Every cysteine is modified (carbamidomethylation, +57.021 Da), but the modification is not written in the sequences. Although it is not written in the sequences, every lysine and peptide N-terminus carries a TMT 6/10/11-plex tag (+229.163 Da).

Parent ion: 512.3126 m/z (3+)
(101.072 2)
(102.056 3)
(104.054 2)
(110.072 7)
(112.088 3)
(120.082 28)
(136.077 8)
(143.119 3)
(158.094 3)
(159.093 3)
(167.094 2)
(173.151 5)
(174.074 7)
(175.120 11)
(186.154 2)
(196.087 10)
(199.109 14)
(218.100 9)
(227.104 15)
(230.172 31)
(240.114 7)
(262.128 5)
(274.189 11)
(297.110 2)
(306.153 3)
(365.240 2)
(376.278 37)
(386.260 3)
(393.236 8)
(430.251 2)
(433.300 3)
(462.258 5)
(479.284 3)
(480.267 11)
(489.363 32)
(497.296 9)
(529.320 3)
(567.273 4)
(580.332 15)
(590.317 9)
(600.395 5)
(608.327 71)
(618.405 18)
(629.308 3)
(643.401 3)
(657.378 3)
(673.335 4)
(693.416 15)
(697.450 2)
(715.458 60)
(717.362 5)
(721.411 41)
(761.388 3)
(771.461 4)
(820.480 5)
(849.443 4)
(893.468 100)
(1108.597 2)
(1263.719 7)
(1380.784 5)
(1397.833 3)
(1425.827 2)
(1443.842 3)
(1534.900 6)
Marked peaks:
- 101.072: imm. Q
- 102.056: imm. E
- 136.077: imm. Y
- 199.109: int. PE-CO
- 227.104: int. PE
- 230.172: cleaved tag
- 365.240: a1
- 376.278: y1
- 393.236: b1
- 462.258: b2-H2O
- 480.267: b2
- 489.363: y2
- 580.332: a3
- 590.317: b3-H2O
- 600.395: y3-H2O
- 608.327: b3
- 618.405: y3
- 693.416: a4
- 697.450: y4-H2O
- 715.458: y4
- 721.411: b4
- 820.480: b5
Rank 1: YSQLVPEIK
How sure: 0.99
Formula: C66[13C]8H121N13[15N]2O19
Explained intensity: 57%
Bond coverage: 8 of 8
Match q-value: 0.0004
From protein: Thiol peroxidase (tpx, Q0K6X1)
Taxon: Cupriavidus necator

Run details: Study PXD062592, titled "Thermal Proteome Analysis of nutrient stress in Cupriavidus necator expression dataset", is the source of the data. Sample species: Cupriavidus necator H16. Sample details: strain: H16; material: cells. Proteolysis was carried out with trypsin. The instrument in this experiment was Q Exactive. Fragment peaks have been charge-reduced to 1+ wherever their charge could be determined.